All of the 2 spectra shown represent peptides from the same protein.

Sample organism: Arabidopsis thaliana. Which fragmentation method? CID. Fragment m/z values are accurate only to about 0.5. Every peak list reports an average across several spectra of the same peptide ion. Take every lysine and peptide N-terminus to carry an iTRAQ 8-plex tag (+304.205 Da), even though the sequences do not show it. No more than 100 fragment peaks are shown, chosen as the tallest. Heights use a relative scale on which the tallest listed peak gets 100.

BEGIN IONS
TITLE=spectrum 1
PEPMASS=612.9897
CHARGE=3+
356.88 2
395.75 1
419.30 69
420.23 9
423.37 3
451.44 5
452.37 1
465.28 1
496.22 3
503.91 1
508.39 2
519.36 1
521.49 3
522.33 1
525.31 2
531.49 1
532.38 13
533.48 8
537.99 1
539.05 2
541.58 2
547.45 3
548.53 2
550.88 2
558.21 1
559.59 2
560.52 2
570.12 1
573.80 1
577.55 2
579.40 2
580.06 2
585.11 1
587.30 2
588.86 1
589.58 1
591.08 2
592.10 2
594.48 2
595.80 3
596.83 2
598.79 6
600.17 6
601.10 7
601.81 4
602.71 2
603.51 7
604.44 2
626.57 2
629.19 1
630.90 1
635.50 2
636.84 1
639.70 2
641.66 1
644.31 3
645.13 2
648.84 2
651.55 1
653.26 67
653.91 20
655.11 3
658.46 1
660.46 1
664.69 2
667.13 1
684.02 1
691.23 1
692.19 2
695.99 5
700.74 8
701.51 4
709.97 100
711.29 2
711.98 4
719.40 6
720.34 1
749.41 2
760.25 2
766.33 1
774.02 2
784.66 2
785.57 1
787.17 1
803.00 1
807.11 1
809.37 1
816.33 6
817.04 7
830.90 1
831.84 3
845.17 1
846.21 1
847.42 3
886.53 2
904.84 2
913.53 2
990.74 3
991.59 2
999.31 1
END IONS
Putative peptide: DLWQSGDQALPFR (99%)
Fragment annotation:
y3 419.30
y4 532.38
y5 603.51
y5 iso1 604.44
y11++ or b9++ 653.26
b3 719.40
b3 iso1 720.34
b4 847.42
y9 990.74

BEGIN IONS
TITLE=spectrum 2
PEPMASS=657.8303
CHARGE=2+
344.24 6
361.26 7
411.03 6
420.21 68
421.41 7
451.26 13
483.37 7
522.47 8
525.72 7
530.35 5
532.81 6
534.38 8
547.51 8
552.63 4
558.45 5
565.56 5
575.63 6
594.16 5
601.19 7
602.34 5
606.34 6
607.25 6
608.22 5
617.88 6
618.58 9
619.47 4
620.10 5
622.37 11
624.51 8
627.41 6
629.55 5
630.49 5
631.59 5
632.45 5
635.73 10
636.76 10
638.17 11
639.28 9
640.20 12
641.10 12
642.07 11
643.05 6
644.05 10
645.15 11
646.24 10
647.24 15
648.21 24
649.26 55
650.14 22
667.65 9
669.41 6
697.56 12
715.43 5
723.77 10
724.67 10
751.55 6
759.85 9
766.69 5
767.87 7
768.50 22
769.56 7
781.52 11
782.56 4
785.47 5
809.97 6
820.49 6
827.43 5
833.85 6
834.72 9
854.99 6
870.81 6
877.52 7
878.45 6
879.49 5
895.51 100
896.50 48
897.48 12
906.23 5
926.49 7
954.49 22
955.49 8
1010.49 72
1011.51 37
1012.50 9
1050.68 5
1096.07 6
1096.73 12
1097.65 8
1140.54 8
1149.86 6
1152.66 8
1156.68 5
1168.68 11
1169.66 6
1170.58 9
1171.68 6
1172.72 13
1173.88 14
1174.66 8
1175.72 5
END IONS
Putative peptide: DNYAWWR (98%)
Fragment annotation:
y2-NH3 344.24
y2 361.26
b1 420.21
y3-NH3 530.35
b2 534.38
y3 547.51
y4 618.58
y4 iso1 619.47
precursor-H2O++ 649.26
a3 669.41
b3 697.56
b4 768.50
b4 iso1 769.56
y5 781.52
y5 iso1 782.56
y6 895.51
y6 iso1 896.50
b5 954.49
b5 iso1 955.49
b6 1140.54

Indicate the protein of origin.
4-alpha-glucanotransferase DPE2 (DPE2, Q8RXD9).

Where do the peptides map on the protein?
DLWQSGDQALPFR (118-130), DNYAWWR (541-547).

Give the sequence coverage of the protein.
Coverage = 20/955 residues = 2%.